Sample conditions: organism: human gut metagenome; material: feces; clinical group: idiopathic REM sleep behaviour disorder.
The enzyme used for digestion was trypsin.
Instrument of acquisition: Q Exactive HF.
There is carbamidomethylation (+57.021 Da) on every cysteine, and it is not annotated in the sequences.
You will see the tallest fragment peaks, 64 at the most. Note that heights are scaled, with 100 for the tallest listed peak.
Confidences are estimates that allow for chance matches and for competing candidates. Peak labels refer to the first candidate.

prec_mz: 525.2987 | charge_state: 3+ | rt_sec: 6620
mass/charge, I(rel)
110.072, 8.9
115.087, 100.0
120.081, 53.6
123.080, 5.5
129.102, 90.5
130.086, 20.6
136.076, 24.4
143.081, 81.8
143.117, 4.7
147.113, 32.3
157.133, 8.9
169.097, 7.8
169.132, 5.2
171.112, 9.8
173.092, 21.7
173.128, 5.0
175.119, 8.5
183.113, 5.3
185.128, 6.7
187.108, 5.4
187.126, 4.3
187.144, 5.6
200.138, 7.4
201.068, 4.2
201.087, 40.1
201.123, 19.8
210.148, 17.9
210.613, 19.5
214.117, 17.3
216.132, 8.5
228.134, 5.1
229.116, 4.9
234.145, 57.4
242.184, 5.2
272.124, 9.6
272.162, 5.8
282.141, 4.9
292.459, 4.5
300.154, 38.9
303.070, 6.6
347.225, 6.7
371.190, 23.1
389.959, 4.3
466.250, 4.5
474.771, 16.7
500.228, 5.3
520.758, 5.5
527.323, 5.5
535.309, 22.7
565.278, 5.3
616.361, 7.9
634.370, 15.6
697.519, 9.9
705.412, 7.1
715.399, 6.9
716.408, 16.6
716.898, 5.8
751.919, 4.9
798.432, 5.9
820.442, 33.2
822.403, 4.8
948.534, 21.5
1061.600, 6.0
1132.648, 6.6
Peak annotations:
147.113: y1
234.145: y2
347.225: y3
535.309: y5
634.370: y6
705.412: y7
820.442: y8
948.534: y9
474.771: y9^2
1061.600: y10
1132.648: y11
616.361: y12^2
716.408: y14^2
751.919: y15^2
143.081: b2
214.117: b3
129.102: y1-H2O
130.086: y1-NH3
216.132: y2-H2O
466.250: y9-NH3^2
115.087: a2
143.117: int(VA-CO)
157.133: int(AL-CO)
169.097: int(VS-H2O)
171.112: int(VA)
173.092: int(AE-CO)
173.128: int(IS-CO)
183.113: int(IS-H2O)
185.128: int(AL)
187.108: int(VS)
201.087: int(AE)
201.123: int(IS)
229.116: int(EV)
242.184: int(LK)
272.124: int(AAE)
282.141: int(AEV-H2O)
300.154: int(AEV)
371.190: int(AAEV)
Proposed sequence: AAAEVALKDAVSTISK
P(correct): 0.99
Modified residues: none; Molecular formula: C68H120N18O24; Precursor mass error: +1.3 ppm; Cleavages seen: 14 of 15; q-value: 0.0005; Measured neutral mass: 1572.874 Da; Order not fixed by the main ion series: S12-T13